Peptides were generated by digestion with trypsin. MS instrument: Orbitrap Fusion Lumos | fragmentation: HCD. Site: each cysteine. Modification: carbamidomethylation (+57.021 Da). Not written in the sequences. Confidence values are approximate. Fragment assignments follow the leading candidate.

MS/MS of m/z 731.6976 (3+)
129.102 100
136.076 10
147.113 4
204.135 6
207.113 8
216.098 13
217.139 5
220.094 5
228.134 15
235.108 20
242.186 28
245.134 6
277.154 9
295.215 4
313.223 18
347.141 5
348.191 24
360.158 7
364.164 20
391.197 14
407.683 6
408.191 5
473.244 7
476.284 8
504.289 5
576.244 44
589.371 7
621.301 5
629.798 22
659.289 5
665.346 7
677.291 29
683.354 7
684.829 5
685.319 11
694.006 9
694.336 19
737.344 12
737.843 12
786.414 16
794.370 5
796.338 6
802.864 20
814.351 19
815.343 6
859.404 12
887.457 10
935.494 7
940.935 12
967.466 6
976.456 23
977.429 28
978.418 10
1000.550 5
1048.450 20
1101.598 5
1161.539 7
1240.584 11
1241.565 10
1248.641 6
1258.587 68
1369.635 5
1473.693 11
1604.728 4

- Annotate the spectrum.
  * 129.102 = y1-H2O
* 136.076 = immonium Y
* 147.113 = y1
* 204.135 = y2
* 207.113 = internal-AY-CO
* 216.098 = internal-SQ
* 217.139 = internal-LM-CO
* 235.108 = internal-AY
* 242.186 = b2
* 245.134 = internal-LM
* 277.154 = internal-YL
* 295.215 = b3-H2O
* 313.223 = b3
* 347.141 = y3-NH3
* 348.191 = internal-AYL
* 364.164 = y3
* 407.683 = y7²⁺
* 476.284 = b4
* 576.244 = y5
* 589.371 = b5
* 629.798 = y11²⁺
* 659.289 = y6-H2O
* 677.291 = y6
* 683.354 = internal-PLAYHT
* 684.829 = y12-H2O²⁺
* 685.319 = y12-NH3²⁺
* 694.006 = y18³⁺
* 694.336 = y18³⁺ M+1
* 737.344 = y13²⁺
* 737.843 = y13²⁺ M+1
* 796.338 = y7-H2O
* 802.864 = y14²⁺
* 814.351 = y7
* 859.404 = y15²⁺
* 935.494 = b8
* 940.935 = y16²⁺
* 976.456 = y17²⁺
* 1048.450 = y9
* 1161.539 = y10
* 1240.584 = y11-H2O
* 1241.565 = y11-NH3
* 1258.587 = y11
* 1473.693 = y13
* 1604.728 = y14

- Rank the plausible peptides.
  LKAYLMSQPLAYHTPDCGK [confident]